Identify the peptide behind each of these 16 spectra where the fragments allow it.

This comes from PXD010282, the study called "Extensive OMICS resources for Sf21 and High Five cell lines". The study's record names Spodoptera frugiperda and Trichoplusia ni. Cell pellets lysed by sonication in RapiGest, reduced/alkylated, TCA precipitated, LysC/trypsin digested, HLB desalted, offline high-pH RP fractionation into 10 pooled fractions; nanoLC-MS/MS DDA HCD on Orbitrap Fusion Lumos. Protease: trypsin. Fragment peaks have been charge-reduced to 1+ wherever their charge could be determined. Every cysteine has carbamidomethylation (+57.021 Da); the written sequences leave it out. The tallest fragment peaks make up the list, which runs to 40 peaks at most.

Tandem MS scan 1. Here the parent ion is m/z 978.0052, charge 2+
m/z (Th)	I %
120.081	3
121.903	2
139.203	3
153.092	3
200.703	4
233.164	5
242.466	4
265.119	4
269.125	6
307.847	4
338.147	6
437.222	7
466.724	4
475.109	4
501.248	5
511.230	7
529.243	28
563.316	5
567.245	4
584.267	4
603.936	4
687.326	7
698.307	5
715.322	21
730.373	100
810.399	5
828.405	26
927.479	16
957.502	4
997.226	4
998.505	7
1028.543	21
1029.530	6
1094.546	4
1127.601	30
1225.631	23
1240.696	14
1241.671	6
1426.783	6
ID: EYVHWLVANIPGNSVEK
Confidence: fairly high, 90%
Formula: C90H135N23O26 | Error: +0.5 ppm | Intensity explained: 80% | Residues the ladder does not order: E1-H4, N9-I10, P11-K17
Peak annotations:
730.373 y7
957.502 y9
1028.543 y10
1127.601 y11
1240.696 y12
1426.783 y13
529.243 b4
715.322 b5
828.405 b6
927.479 b7
998.505 b8
1225.631 b10
511.230 b4-H2O
810.399 b6-H2O
1094.546 b9-H2O
265.119 a2
501.248 a4
687.326 a5
269.125 internal PGN
584.267 internal PGNSVE

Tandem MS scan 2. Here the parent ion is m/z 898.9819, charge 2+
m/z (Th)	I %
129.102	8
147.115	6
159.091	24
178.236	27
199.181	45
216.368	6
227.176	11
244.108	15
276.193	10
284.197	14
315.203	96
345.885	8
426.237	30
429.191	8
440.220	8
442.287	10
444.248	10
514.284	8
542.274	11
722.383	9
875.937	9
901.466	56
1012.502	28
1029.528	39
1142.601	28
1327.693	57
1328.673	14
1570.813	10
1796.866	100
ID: LIGWGQIQGGETIEPAK
Confidence: high, 99%
Formula: C81H129N21O25 | Error: +1.3 ppm | Intensity explained: 69% | Residues the ladder does not order: G5-Q6, G9-I13, P15-A16
Peak annotations:
147.115 y1
315.203 y3
444.248 y4
901.466 y9
1029.528 y10
1142.601 y11
1327.693 y13
1570.813 y15
227.176 b2
284.197 b3
129.102 y1-H2O
426.237 y4-H2O
1012.502 y10-NH3
199.181 a2
244.108 internal GW
429.191 internal GWGQ
159.091 imm W

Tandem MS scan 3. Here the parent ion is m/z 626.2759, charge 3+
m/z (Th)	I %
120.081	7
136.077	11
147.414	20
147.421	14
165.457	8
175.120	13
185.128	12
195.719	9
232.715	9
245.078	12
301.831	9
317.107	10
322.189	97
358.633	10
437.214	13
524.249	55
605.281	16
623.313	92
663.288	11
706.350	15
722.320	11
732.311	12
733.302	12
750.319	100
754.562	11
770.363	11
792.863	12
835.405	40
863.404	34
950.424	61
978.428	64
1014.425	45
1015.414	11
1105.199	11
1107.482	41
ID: NDRYNSIDEM(+15.99)VSDFR
Confidence: high, 99%
Formula: C77H117N23O30S | Error: +0.1 ppm | Intensity explained: 78% | Residues the ladder does not order: N1-N5
Peak annotations:
175.120 y1
322.189 y2
437.214 y3
524.249 y4
623.313 y5
1014.425 y8
663.288 b5
750.319 b6
863.404 b7
978.428 b8
1107.482 b9
950.424 y8-CH4SO
732.311 b6-H2O
722.320 a6
835.405 a7
245.078 internal DE
120.081 imm F
136.077 imm Y

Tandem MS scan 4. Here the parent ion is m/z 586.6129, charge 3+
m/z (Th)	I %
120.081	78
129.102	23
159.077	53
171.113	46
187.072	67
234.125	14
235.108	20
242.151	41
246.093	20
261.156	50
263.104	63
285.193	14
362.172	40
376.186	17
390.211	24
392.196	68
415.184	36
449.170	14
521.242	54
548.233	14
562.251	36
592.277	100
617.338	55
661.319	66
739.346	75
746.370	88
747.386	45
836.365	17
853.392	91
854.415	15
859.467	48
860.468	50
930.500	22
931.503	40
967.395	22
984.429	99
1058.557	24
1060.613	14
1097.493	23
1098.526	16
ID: DAIDFVLMNFAEMNK
Confidence: high, 99%
Formula: C78H120N18O24S2 | Error: +0.3 ppm | Intensity explained: 64% | Residues the ladder does not order: D1-A2, I3-D4, N14-K15
Peak annotations:
261.156 y2
392.196 y3
521.242 y4
592.277 y5
739.346 y6
853.392 y7
984.429 y8
187.072 b2
415.184 b4
562.251 b5
661.319 b6
129.102 y1-H2O
836.365 y7-NH3
967.395 y8-NH3
159.077 a2
235.108 internal DF-CO
246.093 internal MN
263.104 internal DF
362.172 internal DFV
376.186 internal IDF
120.081 imm F

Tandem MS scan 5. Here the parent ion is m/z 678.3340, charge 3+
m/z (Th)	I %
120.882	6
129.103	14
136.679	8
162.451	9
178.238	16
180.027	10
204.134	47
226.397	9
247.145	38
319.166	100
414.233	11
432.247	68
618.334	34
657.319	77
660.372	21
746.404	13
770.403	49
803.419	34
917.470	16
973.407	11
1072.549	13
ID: KADAEAAIQAM(+15.99)NGQWLGSR
Confidence: fairly high, 90%
Formula: C85H137N27O29S | Error: +0.3 ppm | Intensity explained: 53% | Residues the ladder does not order: K1-A7, Q9-M11, W15-L16, G17-R19
Peak annotations:
319.166 y3
618.334 y5
746.404 y6
803.419 y7
917.470 y8
657.319 b7
770.403 b8

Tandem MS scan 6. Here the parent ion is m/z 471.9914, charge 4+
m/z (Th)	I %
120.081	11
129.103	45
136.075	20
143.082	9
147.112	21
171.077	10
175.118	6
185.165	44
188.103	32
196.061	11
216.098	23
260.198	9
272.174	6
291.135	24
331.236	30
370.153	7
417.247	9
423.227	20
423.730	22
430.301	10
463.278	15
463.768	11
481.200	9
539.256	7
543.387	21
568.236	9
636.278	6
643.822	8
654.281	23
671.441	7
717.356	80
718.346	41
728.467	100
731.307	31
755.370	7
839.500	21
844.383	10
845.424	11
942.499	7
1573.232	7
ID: VLYSHLDDPKGQDIER
Confidence: fairly high, 90%
Formula: C82H129N23O28 | Error: -0.7 ppm | Intensity explained: 27% | Residues the ladder does not order: V1-Y3, S4-D8, G11-D13, I14-E15
Peak annotations:
175.118 y1
417.247 y3
717.356 y6
423.227 y7^2
942.499 y8
755.370 y13^2
185.165 a2
136.075 imm Y
423.730 y7^2 isotope

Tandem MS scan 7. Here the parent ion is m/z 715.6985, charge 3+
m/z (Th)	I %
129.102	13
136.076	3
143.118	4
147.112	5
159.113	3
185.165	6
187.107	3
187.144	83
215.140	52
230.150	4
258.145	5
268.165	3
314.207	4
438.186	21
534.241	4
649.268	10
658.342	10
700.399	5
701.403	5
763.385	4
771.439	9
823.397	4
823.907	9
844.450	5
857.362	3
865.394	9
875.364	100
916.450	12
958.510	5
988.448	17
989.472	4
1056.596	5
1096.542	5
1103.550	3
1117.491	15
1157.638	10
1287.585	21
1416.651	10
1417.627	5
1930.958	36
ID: TLVSVTKEGLELPEDEEEK
Confidence: high, 99%
Formula: C92H153N21O37 | Error: +0.0 ppm | Intensity explained: 81% | Residues the ladder does not order: T1-L2, S4-V5, T6-K7, G9-L10, P13-E14
Peak annotations:
147.112 y1
534.241 y4
649.268 y5
875.364 y7
438.186 y7^2
988.448 y8
1117.491 y9
1287.585 y11
1416.651 y12
823.397 y14^2
916.450 y16^2
1930.958 y17
215.140 b2
314.207 b3
1157.638 b11
129.102 y1-H2O
258.145 y2-H2O
857.362 y7-H2O
187.144 a2
159.113 internal VS-CO
187.107 internal VS
230.150 internal TK

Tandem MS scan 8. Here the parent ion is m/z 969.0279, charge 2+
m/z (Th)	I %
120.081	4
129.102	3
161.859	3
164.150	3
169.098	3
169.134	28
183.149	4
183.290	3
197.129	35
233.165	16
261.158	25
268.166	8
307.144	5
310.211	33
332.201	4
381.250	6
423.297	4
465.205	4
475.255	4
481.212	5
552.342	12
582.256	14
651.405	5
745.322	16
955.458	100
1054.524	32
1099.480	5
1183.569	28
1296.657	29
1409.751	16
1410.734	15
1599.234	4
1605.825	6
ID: FLAPVIIEVPIYTSSCK
Confidence: high, 99%
Formula: C91H145N19O25S | Error: +1.7 ppm | Intensity explained: 90% | Residues the ladder does not order: F1-L2, P4-V5, P10-I11, C16-K17
Peak annotations:
307.144 y2
481.212 y4
582.256 y5
745.322 y6
955.458 y8
1054.524 y9
1183.569 y10
1296.657 y11
1409.751 y12
261.158 b2
332.201 b3
129.102 y1-H2O
233.165 a2
169.098 internal AP
169.134 internal PV-CO
197.129 internal PV
268.166 internal APV
310.211 internal PVI
381.250 internal LAPV
423.297 internal PVII
475.255 internal PIYT
552.342 internal PVIIE
651.405 internal PVIIEV
120.081 imm F

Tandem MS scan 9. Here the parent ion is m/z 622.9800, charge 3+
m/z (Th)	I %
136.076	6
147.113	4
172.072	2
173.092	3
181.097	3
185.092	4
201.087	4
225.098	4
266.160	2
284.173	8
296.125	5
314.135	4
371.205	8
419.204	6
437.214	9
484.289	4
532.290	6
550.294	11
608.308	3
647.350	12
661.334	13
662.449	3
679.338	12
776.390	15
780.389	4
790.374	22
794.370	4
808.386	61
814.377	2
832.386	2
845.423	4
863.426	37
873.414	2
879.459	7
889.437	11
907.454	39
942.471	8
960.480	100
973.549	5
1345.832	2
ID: EGIHIEEVPSEYLSHK
Confidence: high, 99%
Formula: C83H127N21O28 | Error: +1.2 ppm | Intensity explained: 92% | Residues the ladder does not order: E1-H4
Peak annotations:
147.113 y1
284.173 y2
371.205 y3
484.289 y4
647.350 y5
776.390 y6
863.426 y7
960.480 y8
437.214 b4
550.294 b5
679.338 b6
808.386 b7
907.454 b8
266.160 y2-H2O
845.423 y7-H2O
942.471 y8-H2O
419.204 b4-H2O
532.290 b5-H2O
661.334 b6-H2O
790.374 b7-H2O
889.437 b8-H2O
780.389 a7
879.459 a8
185.092 internal PS
225.098 internal SH
296.125 internal PSE-H2O
314.135 internal PSE
136.076 imm Y

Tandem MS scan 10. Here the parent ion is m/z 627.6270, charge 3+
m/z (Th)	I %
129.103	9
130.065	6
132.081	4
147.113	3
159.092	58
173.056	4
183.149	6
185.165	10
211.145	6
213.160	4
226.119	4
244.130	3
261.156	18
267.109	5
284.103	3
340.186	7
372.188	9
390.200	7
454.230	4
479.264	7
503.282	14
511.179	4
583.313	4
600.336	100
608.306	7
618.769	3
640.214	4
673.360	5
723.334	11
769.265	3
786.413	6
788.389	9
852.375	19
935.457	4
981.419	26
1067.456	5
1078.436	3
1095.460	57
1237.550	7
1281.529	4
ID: IVEHEDEENWPLENK
Confidence: high, 99%
Formula: C82H121N21O30 | Error: +0.2 ppm | Intensity explained: 87% | Residues the ladder does not order: I1-V2, E3-H4
Peak annotations:
147.113 y1
261.156 y2
390.200 y3
503.282 y4
600.336 y5
786.413 y6
213.160 b2
479.264 b4
608.306 b5
723.334 b6
852.375 b7
981.419 b8
1095.460 b9
1281.529 b10
129.103 y1-H2O
244.130 y2-NH3
372.188 y3-H2O
583.313 y5-NH3
1078.436 b9-NH3
185.165 a2
183.149 internal PL-CO
211.145 internal PL
267.109 internal EH
340.186 internal PLE
454.230 internal PLEN
511.179 internal EHED
159.092 imm W

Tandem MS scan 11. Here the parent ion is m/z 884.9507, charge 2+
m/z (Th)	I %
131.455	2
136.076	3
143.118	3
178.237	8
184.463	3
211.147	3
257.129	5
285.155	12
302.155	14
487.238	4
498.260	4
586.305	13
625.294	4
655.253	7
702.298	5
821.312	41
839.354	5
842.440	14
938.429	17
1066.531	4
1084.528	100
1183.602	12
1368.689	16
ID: VAMVNAVPMNMLDHVK
Confidence: fairly high, 90%
Formula: C76H129N21O21S3 | Error: +1.9 ppm | Intensity explained: 59% | Residues the ladder does not order: V1-M3, N5-A6, P8-K16
Peak annotations:
1084.528 y9
1183.602 y10
1368.689 y12
302.155 b3
586.305 b6
1066.531 y9-H2O
143.118 a2
285.155 internal VNA
702.298 internal PMNMLD

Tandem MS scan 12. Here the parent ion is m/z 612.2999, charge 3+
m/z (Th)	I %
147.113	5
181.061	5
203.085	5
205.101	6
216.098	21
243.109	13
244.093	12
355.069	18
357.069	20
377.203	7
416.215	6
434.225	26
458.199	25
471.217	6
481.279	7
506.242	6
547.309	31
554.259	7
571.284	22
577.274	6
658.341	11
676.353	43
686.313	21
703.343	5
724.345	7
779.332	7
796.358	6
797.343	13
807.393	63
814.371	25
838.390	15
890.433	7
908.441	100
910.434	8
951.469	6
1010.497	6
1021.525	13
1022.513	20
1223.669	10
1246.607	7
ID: SQNQIDQLTMELGTEK
Confidence: high, 99%
Formula: C75H127N21O30S | Error: +0.0 ppm | Intensity explained: 78% | Residues the ladder does not order: S1-Q2, N3-Q4, T14-E15
Peak annotations:
147.113 y1
377.203 y3
434.225 y4
547.309 y5
676.353 y6
807.393 y7
908.441 y8
1021.525 y9
216.098 b2
458.199 b4
571.284 b5
686.313 b6
814.371 b7
416.215 y4-H2O
658.341 y6-H2O
890.433 y8-H2O
1246.607 y11-H2O
554.259 b5-NH3
796.358 b7-H2O
797.343 b7-NH3
910.434 b8-NH3
1010.497 b9-H2O
243.109 internal QN
244.093 internal DQ
471.217 internal NQID

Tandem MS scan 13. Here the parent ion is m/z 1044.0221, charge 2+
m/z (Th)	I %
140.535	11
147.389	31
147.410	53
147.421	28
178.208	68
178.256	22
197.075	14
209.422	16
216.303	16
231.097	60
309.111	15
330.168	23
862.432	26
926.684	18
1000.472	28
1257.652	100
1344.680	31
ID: TEVVDQASPGAAVTVDDVWK
Confidence: fairly high, 90%
Formula: C91H143N23O33 | Error: +3.7 ppm | Intensity explained: 43% | Residues the ladder does not order: T1-E2, V4-A7, P9-V13, T14-K20
Peak annotations:
862.432 y7
1257.652 y12
1344.680 y13
231.097 b2
330.168 b3

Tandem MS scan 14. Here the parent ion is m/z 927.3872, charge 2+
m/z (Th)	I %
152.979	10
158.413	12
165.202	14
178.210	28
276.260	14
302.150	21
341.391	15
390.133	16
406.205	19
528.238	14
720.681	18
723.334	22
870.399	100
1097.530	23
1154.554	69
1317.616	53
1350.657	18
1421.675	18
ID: MEEM(+15.99)YGNIFSETGSSR
Confidence: fairly high, 85%
Other candidates: other, very low, 15%
Formula: C76H116N20O30S2 | Error: -0.5 ppm | Intensity explained: 62% | Residues the ladder does not order: M1-E3, N7-I8, S10-T12, G13-R16
Peak annotations:
406.205 y4
723.334 y7
870.399 y8
1097.530 y10
1154.554 y11
1317.616 y12
390.133 b3

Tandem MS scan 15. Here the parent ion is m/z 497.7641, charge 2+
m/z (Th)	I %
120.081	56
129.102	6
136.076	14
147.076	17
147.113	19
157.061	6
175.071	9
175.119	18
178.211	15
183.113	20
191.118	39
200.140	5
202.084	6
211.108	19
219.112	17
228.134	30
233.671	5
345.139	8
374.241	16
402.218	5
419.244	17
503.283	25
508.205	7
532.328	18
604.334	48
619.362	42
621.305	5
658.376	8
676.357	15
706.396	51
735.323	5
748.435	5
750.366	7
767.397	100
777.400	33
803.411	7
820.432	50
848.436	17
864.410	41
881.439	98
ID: INYTENLK
Confidence: fairly high, 95%
Formula: C44H71N11O15 | Error: +0.5 ppm | Intensity explained: 48% | Residues the ladder does not order: none
Peak annotations:
147.113 y1
374.241 y3
503.283 y4
604.334 y5
767.397 y6
881.439 y7
228.134 b2
735.323 b6
129.102 y1-H2O
750.366 y6-NH3
864.410 y7-NH3
211.108 b2-NH3
200.140 a2
345.139 internal TEN
508.205 internal NYTE
136.076 imm Y

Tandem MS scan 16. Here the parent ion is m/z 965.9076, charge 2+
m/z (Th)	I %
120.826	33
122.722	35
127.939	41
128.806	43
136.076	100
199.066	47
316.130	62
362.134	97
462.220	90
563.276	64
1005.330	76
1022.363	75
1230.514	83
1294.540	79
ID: ESYASVNM(+15.99)NNNQTGEEK
Confidence: low, 60%
Other candidates: other, low, 40%
Peak annotations:
462.220 y4
563.276 y5
1294.540 y11
362.134 b3-H2O
136.076 imm Y